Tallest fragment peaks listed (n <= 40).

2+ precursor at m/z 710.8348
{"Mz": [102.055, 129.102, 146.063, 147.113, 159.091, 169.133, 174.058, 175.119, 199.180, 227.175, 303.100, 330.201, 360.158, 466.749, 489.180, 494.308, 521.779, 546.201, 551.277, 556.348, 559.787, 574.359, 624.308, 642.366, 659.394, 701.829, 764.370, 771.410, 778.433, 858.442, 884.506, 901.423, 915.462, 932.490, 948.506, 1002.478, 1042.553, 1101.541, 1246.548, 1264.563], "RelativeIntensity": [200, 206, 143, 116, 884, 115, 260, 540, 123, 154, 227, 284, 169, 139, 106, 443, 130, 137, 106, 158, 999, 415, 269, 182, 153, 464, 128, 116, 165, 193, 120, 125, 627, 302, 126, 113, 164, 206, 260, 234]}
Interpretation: [Acetyl]-MEWGSESAAVRR
Chance of being right: 99%
PTMs: acetylation on the N-terminus
Molecular formula: C59H93N19O20S
Theoretical neutral mass: 1419.6565 Da
Error: -1.0 ppm
Bond coverage: 6 of 11
Protein: Endoplasmic reticulum metallopeptidase 1 (ERMP1, Q7Z2K6)
Taxon: Homo sapiens
Order not shown by the fragments: S5-E6, S7-R11
Annotation:
175.119,y1
659.394,y6
330.201,y6^2+
932.490,y9
466.749,y9^2+
559.787,y10^2+
624.308,y11^2+
174.058,b1
303.100,b2
489.180,b3
546.201,b4
1246.548,b11
642.366,y6-NH3
771.410,y7-NH3
858.442,y8-NH3
915.462,y9-NH3
1101.541,y10-NH3
551.277,y10-NH3^2+
146.063,a1
701.829,parent-H2O^2+
102.055,imm. E
159.091,imm. W

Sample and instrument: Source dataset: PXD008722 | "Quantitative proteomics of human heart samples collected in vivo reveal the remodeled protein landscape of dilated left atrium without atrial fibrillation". The sample originates from Homo sapiens. Conditions of this sample: material: right atrium biopsy; clinical group: mitral valve regurgitation; fraction: 6. Proteins were digested with trypsin. Mass spectrometer: Q Exactive. Fragmentation method: HCD.